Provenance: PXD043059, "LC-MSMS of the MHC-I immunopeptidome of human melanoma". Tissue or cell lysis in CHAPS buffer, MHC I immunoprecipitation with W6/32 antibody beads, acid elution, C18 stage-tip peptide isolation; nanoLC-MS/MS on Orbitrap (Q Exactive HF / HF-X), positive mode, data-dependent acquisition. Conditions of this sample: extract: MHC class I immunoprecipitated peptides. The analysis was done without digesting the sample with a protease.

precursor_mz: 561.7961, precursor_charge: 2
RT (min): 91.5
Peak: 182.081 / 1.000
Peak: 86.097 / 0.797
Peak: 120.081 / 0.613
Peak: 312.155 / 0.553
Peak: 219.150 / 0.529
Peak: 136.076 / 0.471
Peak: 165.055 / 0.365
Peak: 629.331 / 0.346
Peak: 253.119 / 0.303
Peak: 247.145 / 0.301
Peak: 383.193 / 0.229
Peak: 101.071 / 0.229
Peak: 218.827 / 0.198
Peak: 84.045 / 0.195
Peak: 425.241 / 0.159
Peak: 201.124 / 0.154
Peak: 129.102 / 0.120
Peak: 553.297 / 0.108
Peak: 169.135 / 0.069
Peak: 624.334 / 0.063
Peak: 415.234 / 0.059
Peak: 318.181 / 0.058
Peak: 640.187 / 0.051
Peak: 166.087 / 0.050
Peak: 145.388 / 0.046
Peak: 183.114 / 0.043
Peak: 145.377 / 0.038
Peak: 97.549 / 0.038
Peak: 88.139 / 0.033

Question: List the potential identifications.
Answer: FVAPVDLQAY - 99%

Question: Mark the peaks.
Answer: imm(Q-NH3) = 84.05, imm(L/I) = 86.10, imm(Q) = 101.07, imm(F) = 120.08, imm(Y) = 136.08, y1 = 182.08, a2 = 219.15, b2 = 247.15, y2 = 253.12, int(PVD) = 312.16, b3 = 318.18, int(APVD) = 383.19, b4 = 415.23, int(PVDL) = 425.24, int(PVDLQ) = 553.30, int(PVDLQA) = 624.33, b6 = 629.33

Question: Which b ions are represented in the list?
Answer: b2, b3, b4 and b6.